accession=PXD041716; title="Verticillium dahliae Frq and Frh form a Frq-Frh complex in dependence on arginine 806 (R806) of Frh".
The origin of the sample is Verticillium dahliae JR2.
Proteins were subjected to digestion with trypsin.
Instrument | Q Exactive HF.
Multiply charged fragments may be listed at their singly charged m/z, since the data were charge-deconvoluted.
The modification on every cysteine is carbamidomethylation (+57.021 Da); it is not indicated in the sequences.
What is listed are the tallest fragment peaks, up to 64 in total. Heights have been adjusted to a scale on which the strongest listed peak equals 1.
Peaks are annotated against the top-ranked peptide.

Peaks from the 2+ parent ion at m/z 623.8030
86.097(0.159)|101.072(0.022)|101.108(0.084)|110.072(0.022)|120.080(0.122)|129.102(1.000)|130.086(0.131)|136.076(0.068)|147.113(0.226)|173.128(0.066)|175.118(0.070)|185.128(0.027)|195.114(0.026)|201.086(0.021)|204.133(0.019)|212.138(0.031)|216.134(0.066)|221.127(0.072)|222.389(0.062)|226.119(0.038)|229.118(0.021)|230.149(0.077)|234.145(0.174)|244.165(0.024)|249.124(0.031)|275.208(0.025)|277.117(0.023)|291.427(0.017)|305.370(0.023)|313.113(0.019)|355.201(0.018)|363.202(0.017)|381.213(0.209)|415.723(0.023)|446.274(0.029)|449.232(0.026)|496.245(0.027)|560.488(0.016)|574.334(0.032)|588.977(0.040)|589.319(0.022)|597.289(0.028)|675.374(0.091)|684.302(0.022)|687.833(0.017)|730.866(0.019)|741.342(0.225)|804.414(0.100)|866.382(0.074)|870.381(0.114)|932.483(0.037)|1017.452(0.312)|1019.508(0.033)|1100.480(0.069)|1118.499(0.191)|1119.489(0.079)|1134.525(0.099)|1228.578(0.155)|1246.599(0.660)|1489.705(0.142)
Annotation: 147.113 y1 +K, 234.145 y2 +S, 381.213 y3 +F, 496.245 y4 +D, 597.289 y5 +T, 741.342 y7 +GS, 870.381 y8 +E, 1017.452 y9 +F, 1118.499 y10 +T, 230.149 b2 +KT, 866.382 b8, 1100.480 b10 +FS, 129.102 y1-H2O, 130.086 y1-NH3, 216.134 y2-H2O, 363.202 y3-H2O, 212.138 b2-H2O, 101.108 a1, 1246.599 p, 120.080 F immonium
Top candidate: KTFEGSTDFSK - confident, 99%
Mods: none; Formula: C55H83N13O20; Calculated mass: 1245.5877 Da; Mass error: +3.0 ppm; Matched intensity: 67%; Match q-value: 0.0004; Neutral mass: 1245.591 Da